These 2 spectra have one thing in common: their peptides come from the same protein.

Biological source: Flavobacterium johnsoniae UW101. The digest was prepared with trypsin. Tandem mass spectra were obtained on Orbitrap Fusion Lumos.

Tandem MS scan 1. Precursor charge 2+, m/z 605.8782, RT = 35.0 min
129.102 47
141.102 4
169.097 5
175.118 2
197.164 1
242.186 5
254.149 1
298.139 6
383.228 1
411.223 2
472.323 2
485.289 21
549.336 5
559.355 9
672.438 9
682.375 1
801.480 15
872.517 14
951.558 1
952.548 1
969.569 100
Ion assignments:
ion	m/z
y1+ +R	175.118
y4+ +AIL	472.323
y5+ +S	559.355
y6+ +I	672.438
y7+ +E	801.480
y8+ +A	872.517
y9+ +P	969.569
y9++	485.289
y10++ +K	549.336
b2+ +IK	242.186
y9-H2O+	951.558
y9-NH3+	952.548
internal PA-CO	141.102
internal PA	169.097
internal PAE	298.139
internal PAEI	411.223
Candidate sequences:
* IKPAEISAILR	very strong

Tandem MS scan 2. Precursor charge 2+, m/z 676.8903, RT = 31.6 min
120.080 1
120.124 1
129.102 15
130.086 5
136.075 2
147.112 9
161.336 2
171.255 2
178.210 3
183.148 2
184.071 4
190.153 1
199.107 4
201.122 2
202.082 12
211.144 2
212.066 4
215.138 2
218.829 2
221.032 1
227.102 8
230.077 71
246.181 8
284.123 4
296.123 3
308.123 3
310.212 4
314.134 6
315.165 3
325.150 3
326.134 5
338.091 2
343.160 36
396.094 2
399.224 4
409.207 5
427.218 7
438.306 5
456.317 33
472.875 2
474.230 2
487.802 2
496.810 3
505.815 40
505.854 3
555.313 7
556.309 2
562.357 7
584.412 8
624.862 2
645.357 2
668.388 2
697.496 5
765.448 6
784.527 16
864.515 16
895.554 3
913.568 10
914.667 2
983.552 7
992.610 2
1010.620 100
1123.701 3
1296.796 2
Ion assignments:
ion	m/z
y1+ +K	147.112
y2+ +V	246.181
y4+ +PI	456.317
y5+ +K	584.412
y6+ +I	697.496
y7+ +S	784.527
y8+ +E	913.568
y9+ +P	1010.620
y9++	505.815
y10+ +L	1123.701
y10++	562.357
b2+ +ND	230.077
b3+ +L	343.160
y1-H2O+	129.102
y1-NH3+	130.086
y4-H2O+	438.306
y8-H2O+	895.554
y9-H2O+	992.610
y9-H2O++	496.810
b2-H2O+	212.066
b3-H2O+	325.150
b3-NH3+	326.134
a2+	202.082
a3+	315.165
internal LP-CO	183.148
internal PE-CO	199.107
internal SI	201.122
internal LP	211.144
internal PE	227.102
internal PES-H2O	296.123
internal PIV	310.212
internal PES	314.134
internal LPES	427.218
internal PESIK	555.313
Candidate sequences:
* NDLPESIKPIVK	very strong

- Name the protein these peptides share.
  ATP synthase subunit alpha (atpA, A5FL34).

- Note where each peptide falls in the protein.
  IKPAEISAILR (4-14), NDLPESIKPIVK (322-333).

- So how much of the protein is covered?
  Of 525 residues, they cover 23 (4%).